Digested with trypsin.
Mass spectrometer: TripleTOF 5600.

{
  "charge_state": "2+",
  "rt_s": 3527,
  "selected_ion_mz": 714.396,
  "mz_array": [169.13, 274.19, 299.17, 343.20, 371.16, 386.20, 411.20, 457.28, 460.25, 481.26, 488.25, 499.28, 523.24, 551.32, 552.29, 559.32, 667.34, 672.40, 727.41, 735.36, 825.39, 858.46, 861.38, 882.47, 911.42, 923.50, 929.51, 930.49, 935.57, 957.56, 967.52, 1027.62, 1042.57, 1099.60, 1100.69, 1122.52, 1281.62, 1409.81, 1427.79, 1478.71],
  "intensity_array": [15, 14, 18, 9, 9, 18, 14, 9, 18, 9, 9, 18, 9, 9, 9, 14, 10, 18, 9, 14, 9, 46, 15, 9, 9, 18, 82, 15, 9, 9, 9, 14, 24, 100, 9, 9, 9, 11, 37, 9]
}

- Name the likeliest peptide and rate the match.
  SLQGLAGEIVGEVR
Confidence: 0.99

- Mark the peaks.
    274.19 y2
  460.25 y4
  559.32 y5
  672.40 y6
  858.46 y8
  929.51 y9
  1042.57 y10
  1099.60 y11
  386.20 b4
  499.28 b5
  481.26 b5-H2O

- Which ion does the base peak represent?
  The ion y11 accounts for m/z 1099.60: the last 11 residues (GLAGEIVGEVR), charge 1+.

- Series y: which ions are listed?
  y2, y4, y5, y6, y8, y9, y10 and y11.

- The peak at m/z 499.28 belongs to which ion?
  The signal at m/z 499.28 corresponds to b5, namely the first 5 residues (SLQGL), charge 1+.

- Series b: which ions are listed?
  b4 and b5.